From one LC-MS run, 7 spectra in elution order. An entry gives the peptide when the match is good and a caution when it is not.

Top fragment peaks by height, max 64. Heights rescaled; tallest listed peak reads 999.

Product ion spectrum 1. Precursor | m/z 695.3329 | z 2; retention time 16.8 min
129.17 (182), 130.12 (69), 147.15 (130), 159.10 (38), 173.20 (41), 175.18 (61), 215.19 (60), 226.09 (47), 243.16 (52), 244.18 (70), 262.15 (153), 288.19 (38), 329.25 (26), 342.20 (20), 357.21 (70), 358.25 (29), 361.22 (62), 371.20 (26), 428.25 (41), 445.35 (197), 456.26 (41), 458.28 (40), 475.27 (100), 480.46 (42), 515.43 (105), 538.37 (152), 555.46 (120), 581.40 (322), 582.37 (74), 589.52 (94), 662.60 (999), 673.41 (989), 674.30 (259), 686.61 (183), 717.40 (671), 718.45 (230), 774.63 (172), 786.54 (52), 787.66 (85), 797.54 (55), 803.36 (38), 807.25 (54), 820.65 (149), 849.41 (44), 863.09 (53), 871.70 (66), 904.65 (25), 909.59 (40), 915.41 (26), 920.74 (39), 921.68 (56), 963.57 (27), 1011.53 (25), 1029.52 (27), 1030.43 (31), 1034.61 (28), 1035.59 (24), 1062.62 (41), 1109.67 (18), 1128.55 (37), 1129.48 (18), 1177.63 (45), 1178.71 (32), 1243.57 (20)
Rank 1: MRIHC(diox)LENVDK, probability 0.75; M(diox)RIHCLENVDK, probability 0.05; another sequence or form, probability 0.20
The fragments leave the site open.
Interpreted peaks for the first candidate:
147.15 → y1
262.15 → y2
361.22 → y3
475.27 → y4
717.40 → y6
288.19 → b2
538.37 → b4
673.41 → b5
786.54 → b6
915.41 → b7
1029.52 → b8
515.43 → b8 2+
1128.55 → b9
1243.57 → b10
129.17 → y1-H2O
244.18 → y2-H2O
1011.53 → b8-H2O
686.61 → precursor-H2O 2+
674.30 → b5 M+1
718.45 → y6 M+1
1129.48 → b9 M+1

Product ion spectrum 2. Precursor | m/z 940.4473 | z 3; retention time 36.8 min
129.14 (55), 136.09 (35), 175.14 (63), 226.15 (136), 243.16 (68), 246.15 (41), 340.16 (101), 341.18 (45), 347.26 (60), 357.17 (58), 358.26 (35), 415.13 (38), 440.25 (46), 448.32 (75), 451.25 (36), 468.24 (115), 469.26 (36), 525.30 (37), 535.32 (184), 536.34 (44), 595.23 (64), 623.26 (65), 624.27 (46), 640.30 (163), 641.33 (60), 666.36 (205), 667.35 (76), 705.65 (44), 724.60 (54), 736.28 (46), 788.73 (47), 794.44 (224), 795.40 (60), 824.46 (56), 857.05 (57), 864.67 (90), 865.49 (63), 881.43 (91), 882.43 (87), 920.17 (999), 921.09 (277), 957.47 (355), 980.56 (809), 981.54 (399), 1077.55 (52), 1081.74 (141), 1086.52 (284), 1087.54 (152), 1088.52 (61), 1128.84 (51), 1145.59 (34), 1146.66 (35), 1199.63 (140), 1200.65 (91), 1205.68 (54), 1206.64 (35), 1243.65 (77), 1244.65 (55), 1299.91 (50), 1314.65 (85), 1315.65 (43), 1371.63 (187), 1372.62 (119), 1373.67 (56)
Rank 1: KTTTYTQGVPQNQGDLEYQMSTTAR as its M+1 isotope, probability 0.80; another sequence or form, probability 0.20
Interpreted peaks:
175.14 → y1
246.15 → y2
347.26 → y3
448.32 → y4
535.32 → y5
666.36 → y6
794.44 → y7
957.47 → y8
1086.52 → y9
1199.63 → y10
1314.65 → y11
1371.63 → y12
920.17 → y16 2+
595.23 → b5
824.46 → b7
881.43 → b8
980.56 → b9
1077.55 → b10
1205.68 → b11
724.60 → b13 2+
136.09 → immonium Y
536.34 → y5 M+1
667.35 → y6 M+1
795.40 → y7 M+1
981.54 → b9 M+1
1087.54 → y9 M+1
1200.65 → y10 M+1
1206.64 → b11 M+1
1315.65 → y11 M+1
1372.62 → y12 M+1

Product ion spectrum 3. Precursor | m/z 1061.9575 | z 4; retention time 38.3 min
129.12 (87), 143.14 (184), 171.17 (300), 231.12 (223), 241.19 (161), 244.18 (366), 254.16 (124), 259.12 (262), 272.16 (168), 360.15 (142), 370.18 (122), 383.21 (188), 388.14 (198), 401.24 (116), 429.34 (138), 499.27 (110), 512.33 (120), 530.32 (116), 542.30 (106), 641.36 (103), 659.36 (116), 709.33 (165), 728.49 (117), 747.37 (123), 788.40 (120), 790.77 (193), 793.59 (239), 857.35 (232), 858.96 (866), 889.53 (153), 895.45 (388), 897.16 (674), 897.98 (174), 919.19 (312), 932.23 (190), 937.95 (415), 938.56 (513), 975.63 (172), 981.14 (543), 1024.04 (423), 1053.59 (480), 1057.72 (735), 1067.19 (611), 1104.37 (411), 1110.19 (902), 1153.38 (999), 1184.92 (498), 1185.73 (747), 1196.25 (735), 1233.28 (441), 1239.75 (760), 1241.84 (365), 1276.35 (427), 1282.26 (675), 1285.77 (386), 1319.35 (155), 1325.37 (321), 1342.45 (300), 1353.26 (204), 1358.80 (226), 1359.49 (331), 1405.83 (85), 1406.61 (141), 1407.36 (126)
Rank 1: VATEEEEEEEEEGANSIEDSNSNHGNRNTWEGEIGQPK as its M+1 isotope, probability 0.35; VATEEEEEEEEEGANSIEDSNSN(deam)HGNRNTWEGEIGQPK, probability 0.15; VATEEEEEEEEEGANSIEDSNSNHGNRN(deam)TWEGEIGQPK, probability 0.10; VATEEEEEEEEEGANSIEDSN(deam)SNHGNRNTWEGEIGQPK, probability 0.10; another sequence or form, probability 0.30
Interpreted peaks for the first candidate:
244.18 → y2
429.34 → y4
542.30 → y5
728.49 → y7
857.35 → y8
793.59 → y14 2+
709.33 → y19 3+
747.37 → y20 3+
1184.92 → y21 2+
1241.84 → y22 2+
1342.45 → y24 2+
895.45 → y24 3+
937.95 → y26 3+
981.14 → y27 3+
1024.04 → y28 3+
1067.19 → y29 3+
1110.19 → y30 3+
1282.26 → y34 3+
171.17 → b2
272.16 → b3
401.24 → b4
530.32 → b5
659.36 → b6
788.40 → b7
1104.37 → b20 2+
129.12 → y1-H2O
254.16 → b3-H2O
383.21 → b4-H2O
512.33 → b5-H2O
641.36 → b6-H2O
143.14 → a2
919.19 → y16 2+ or y25 3+
1358.80 → b25 2+ or y36 3+
1406.61 → y26 2+ or b26-H2O 2+

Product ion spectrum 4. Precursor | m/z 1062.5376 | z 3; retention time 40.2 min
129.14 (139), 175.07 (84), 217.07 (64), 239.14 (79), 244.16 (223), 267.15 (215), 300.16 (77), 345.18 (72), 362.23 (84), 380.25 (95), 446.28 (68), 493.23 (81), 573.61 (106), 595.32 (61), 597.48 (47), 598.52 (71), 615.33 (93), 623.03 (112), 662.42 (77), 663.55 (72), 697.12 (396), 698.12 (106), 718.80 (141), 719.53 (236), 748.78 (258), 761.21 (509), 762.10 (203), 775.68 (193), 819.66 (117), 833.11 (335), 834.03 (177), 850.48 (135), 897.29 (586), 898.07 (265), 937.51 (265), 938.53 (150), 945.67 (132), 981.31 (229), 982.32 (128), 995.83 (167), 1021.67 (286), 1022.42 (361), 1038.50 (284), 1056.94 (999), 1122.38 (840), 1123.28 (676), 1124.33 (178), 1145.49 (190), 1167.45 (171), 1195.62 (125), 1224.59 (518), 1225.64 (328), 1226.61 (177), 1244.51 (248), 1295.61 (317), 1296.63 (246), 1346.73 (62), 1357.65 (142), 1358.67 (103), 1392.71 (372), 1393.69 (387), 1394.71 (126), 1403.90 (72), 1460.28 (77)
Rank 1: HELLNSTREDLQLDKPASGVKEEWYAR as its M+1 isotope, probability 0.45; HELLNSTREDLQ(deam)LDKPASGVKEEWYAR, probability 0.10; another sequence or form, probability 0.45
Interpreted peaks for the first candidate:
175.07 → y1
595.32 → y4
1224.59 → y10
1295.61 → y11
1392.71 → y12
697.12 → y12 2+
761.21 → y13 2+
995.83 → y17 2+
1346.73 → y23 2+
267.15 → b2
380.25 → b3
493.23 → b4
718.80 → b12 2+
775.68 → b13 2+
833.11 → b14 2+
897.29 → b15 2+
945.67 → b16 2+
362.23 → b3-H2O
239.14 → a2
981.31 → b17 2+ or y7
1195.62 → b10 or y20 2+
1225.64 → y10 M+1
1296.63 → y11 M+1
1393.69 → y12 M+1

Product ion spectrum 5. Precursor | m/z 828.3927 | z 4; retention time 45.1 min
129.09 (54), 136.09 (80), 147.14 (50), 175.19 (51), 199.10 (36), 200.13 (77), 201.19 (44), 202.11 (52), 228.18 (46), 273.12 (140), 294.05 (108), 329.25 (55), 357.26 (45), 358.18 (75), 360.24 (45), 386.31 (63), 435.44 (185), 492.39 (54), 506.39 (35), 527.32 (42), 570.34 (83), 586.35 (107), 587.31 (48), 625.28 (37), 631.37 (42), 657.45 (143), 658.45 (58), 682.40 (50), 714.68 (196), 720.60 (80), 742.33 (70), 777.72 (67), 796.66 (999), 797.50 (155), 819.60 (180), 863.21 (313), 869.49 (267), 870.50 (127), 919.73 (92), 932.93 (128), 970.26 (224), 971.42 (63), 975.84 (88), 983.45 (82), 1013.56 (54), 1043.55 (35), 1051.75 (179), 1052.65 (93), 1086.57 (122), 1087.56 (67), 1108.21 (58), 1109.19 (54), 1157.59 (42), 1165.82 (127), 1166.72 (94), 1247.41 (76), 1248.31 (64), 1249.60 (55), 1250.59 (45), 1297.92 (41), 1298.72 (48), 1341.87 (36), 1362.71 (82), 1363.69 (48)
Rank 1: ASNLENSTYDLYTIPKDADSQNPDAPEGKR as its M+1 isotope, probability 0.80; ASNLENSTYDLYTIPKDADSQ(deam)NPDAPEGKR, probability 0.05; another sequence or form, probability 0.15
Deamidation and a 13C precursor both add about 1 Da.
Source protein: Coatomer subunit alpha (Copa, Q8CIE6)
Interpreted peaks for the first candidate:
175.19 → y1
360.24 → y3
586.35 → y5
329.25 → y6 2+
869.49 → y8
435.44 → y8 2+
983.45 → y9
492.39 → y9 2+
863.21 → y16 2+
919.73 → y17 2+
970.26 → y18 2+
1051.75 → y19 2+
1108.21 → y20 2+
1165.82 → y21 2+
1247.41 → y22 2+
1297.92 → y23 2+
975.84 → y26 3+
273.12 → b3
386.31 → b4
1362.71 → b25 2+
358.18 → a4
657.45 → y6 or y12 2+
136.09 → immonium Y
587.31 → y5 M+1
870.50 → y8 M+1

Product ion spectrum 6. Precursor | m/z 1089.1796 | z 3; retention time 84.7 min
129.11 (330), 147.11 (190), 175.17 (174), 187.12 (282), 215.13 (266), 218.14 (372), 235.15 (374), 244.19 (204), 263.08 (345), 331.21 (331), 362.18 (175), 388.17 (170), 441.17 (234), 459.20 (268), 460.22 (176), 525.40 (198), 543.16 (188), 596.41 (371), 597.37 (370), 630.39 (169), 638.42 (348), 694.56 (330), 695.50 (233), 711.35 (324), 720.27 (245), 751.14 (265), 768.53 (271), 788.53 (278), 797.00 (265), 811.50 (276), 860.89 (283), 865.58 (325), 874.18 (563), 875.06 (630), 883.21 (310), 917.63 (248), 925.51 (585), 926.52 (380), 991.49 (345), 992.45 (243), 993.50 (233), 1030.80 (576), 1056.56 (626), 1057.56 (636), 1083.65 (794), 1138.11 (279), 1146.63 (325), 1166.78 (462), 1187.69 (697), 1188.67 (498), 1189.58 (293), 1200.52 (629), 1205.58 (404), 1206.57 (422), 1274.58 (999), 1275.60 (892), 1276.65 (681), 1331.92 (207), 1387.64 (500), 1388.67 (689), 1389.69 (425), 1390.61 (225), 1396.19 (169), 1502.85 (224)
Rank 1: MMVDKDGDVTITNDGATILSMMDVDHQIAK as its M+1 isotope, probability 0.70; MMVDKDGDVTITNDGATILSMMDVDHQ(deam)IAK, probability 0.10; another sequence or form, probability 0.20
Deamidation and a 13C precursor both add about 1 Da.
Interpreted peaks for the first candidate:
147.11 → y1
218.14 → y2
331.21 → y3
596.41 → y5
711.35 → y6
925.51 → y8
1056.56 → y9
1274.58 → y11
1387.64 → y12
694.56 → y12 2+
751.14 → y13 2+
865.58 → y16 2+
1030.80 → y19 2+
263.08 → b2
362.18 → b3
720.27 → b6
991.49 → b9
1205.58 → b11
768.53 → b14 2+
797.00 → b15 2+
883.21 → b17 2+
129.11 → y1-H2O
235.15 → a2
459.20 → b4-H2O or y4
926.52 → y8 M+1
992.45 → b9 M+1
1275.60 → y11 M+1

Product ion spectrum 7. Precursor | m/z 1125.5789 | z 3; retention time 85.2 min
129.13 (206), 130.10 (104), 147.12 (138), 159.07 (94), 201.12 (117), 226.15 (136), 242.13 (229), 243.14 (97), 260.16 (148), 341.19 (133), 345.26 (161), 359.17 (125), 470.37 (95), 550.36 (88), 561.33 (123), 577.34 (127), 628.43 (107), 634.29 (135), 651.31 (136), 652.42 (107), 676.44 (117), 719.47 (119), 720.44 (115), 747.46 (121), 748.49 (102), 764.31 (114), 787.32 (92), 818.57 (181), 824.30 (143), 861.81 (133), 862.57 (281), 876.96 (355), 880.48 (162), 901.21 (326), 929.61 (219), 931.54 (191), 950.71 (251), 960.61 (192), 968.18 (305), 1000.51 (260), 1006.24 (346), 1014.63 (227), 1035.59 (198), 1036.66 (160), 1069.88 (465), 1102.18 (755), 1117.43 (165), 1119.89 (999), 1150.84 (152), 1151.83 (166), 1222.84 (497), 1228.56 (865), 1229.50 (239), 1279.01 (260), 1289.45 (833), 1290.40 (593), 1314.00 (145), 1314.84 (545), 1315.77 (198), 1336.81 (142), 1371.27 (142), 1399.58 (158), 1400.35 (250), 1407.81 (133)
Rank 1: APGFGFGIAISGGRDN(deam)PHFQSGETSIVISDVLK, probability 0.70; another sequence or form, probability 0.30
Interpreted peaks:
147.12 → y1
260.16 → y2
359.17 → y3
561.33 → y5
880.48 → y16 2+
1150.84 → y21 2+
1222.84 → y23 2+
1279.01 → y24 2+
1314.84 → y25 2+
1371.27 → y26 2+
1069.88 → y31 3+
1102.18 → y32 3+
226.15 → b3
577.34 → b6
634.29 → b7
747.46 → b8
818.57 → b9
931.54 → b10
950.71 → b19 2+
1014.63 → b20 2+
901.21 → b27 3+
1407.81 → b28 2+
968.18 → b29 3+
129.13 → y1-H2O
242.13 → y2-H2O
341.19 → y3-H2O
876.96 → b18 2+ or y25 3+
1119.89 → precursor-H2O 3+

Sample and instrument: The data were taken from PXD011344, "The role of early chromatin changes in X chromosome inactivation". The sample material stems from Mus musculus. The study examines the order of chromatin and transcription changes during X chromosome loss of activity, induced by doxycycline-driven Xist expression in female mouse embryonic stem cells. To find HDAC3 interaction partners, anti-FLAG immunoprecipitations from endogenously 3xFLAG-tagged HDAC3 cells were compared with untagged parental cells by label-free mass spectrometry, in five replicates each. Experimental condition: strain: TX1072 female embryonic stem cell line or derived clone; material: embryonic stem cell nuclear extract; extract: anti-FLAG immunoprecipitation, on-bead digest. The protease here was trypsin. The peptide ions were fragmented by HCD; the mass spectrometer was Orbitrap Fusion. Fragment tolerance: 0.5 m/z.